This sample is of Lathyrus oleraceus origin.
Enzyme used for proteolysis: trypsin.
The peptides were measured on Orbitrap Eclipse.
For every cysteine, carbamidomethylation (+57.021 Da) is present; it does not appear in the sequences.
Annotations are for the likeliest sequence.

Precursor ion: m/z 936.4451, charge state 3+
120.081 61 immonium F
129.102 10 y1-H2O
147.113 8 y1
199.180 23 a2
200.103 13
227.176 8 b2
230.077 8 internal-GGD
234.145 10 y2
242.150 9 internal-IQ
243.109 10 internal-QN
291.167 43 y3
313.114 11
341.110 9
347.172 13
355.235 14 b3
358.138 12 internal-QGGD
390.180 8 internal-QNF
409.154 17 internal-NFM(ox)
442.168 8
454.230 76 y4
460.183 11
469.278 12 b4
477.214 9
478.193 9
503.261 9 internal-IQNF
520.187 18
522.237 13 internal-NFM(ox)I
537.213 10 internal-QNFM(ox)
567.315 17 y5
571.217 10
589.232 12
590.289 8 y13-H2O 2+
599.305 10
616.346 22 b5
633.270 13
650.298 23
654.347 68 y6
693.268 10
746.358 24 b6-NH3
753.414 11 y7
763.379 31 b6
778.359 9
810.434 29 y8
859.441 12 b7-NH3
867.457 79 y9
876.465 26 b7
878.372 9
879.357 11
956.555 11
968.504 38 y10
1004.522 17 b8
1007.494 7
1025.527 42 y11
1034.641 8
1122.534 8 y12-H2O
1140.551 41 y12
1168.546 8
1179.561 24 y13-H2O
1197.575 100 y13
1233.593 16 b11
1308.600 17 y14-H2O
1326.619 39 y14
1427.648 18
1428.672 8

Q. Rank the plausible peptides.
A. IIQNFM(ox)IQGGDFTEGN(deam)GTGGVSIYGSK
Reliability: 99%

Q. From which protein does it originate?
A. Peptidyl-prolyl cis-trans isomerase (KIW84_064279, A0A9D4WB51, Pisum sativum), residues 133 to 159.

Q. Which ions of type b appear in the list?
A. b2, b3, b4, b5, b6, b7, b8 and b11.

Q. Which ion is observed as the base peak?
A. The annotation at m/z 1197.575 is y13, which stands for the last 13 residues (GNGTGGVSIYGSK), charge 1+.